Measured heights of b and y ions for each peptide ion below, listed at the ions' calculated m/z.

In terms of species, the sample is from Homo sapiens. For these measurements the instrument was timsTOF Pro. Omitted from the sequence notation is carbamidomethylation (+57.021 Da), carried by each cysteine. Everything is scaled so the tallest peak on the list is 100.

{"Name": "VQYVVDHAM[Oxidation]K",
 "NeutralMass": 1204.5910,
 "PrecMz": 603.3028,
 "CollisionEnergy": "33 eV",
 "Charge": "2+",
 "mzs": [228.1343, 365.1853, 391.1976, 502.2442, 617.2712, 716.3396, 815.4080, 978.4713, 1106.5299],
 "intensities": [55, 42, 43, 35, 37, 62, 50, 38, 100],
 "ann": ["b2", "y3", "b3", "y4", "y5", "y6", "y7", "y8", "y9"]}

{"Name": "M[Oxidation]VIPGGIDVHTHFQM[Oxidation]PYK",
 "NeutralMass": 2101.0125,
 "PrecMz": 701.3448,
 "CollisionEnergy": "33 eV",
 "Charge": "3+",
 "mzs": [247.1111, 360.1952, 407.2289, 483.7287, 554.2643, 652.3162, 682.3229, 709.8297, 794.8825, 799.4019, 823.3932, 829.3913, 871.9196, 928.4616, 966.4502, 1067.4979, 1204.5568, 1273.6357],
 "intensities": [52, 100, 24, 26, 19, 19, 22, 15, 29, 29, 11, 15, 58, 21, 27, 10, 9, 10],
 "ann": ["b2", "b3", "y3", "y7 2+", "y4", "y10 2+", "y5", "y11 2+", "y13 2+", "b8", "y14 2+", "y6", "y15 2+", "y16 2+", "y7", "y8", "y9", "b12"]}

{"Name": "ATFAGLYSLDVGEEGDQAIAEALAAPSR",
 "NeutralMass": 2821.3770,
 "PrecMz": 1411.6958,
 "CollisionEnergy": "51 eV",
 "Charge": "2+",
 "mzs": [359.2037, 430.2408, 448.2191, 501.2780, 561.3031, 614.3621, 685.3992, 724.3665, 811.3985, 814.4418, 885.4789, 924.4825, 998.5629, 1039.5095, 1069.6000, 1138.5779, 1197.6586, 1369.7070, 1684.8137],
 "intensities": [100, 88, 50, 29, 66, 17, 59, 34, 39, 21, 36, 69, 32, 21, 43, 35, 29, 18, 18],
 "ann": ["y3", "y4", "b5", "y5", "b6", "y6", "y7", "b7", "b8", "y8", "y9", "b9", "y10", "b10", "y11", "b11", "y12", "y14", "y17"]}

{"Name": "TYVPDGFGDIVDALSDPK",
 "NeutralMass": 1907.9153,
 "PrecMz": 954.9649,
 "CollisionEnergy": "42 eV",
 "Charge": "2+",
 "mzs": [244.1656, 265.1183, 359.1925, 364.1867, 446.2245, 461.2395, 559.3086, 576.2664, 630.3457, 633.2878, 745.3727, 780.3563, 837.3777, 844.4411, 952.4047, 957.5251, 1065.4888, 1072.5521, 1129.5735, 1276.6420, 1279.5841, 1333.6635, 1448.6903, 1545.7432],
 "intensities": [32, 100, 15, 33, 20, 19, 8, 16, 40, 10, 15, 13, 4, 25, 8, 29, 10, 3, 16, 19, 8, 3, 16, 7],
 "ann": ["y2", "b2", "y3", "b3", "y4", "b4", "y5", "b5", "y6", "b6", "y7", "b7", "b8", "y8", "b9", "y9", "b10", "y10", "y11", "y12", "b12", "y13", "y14", "y15"]}

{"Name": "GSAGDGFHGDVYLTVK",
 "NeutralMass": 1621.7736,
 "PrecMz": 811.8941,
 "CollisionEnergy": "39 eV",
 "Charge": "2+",
 "mzs": [246.1812, 347.2289, 388.1463, 445.1678, 460.3130, 592.2361, 623.3763, 722.4447, 729.2951, 786.3165, 837.4716, 894.4931, 901.3435, 1000.4119, 1031.5520, 1163.4752, 1178.6205, 1235.6418, 1276.5593, 1377.6069, 1407.6903],
 "intensities": [62, 35, 51, 48, 100, 82, 74, 10, 35, 52, 40, 70, 22, 58, 82, 44, 10, 10, 47, 11, 38],
 "ann": ["y2", "y3", "b5", "b6", "y4", "b7", "y5", "y6", "b8", "b9", "y7", "y8", "b10", "b11", "y9", "b12", "y10", "y11", "b13", "b14", "y13"]}

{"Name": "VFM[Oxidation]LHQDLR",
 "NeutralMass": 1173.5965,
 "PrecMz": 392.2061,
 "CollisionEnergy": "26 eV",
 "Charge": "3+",
 "mzs": [247.1441, 288.2030, 334.6774, 394.1795, 403.2299, 464.7371, 531.2885, 538.2713, 668.3475, 781.4315],
 "intensities": [35, 100, 34, 14, 18, 15, 42, 30, 59, 24],
 "ann": ["b2", "y2", "y5 2+", "b3", "y3", "y7 2+", "y4", "y8 2+", "y5", "y6"]}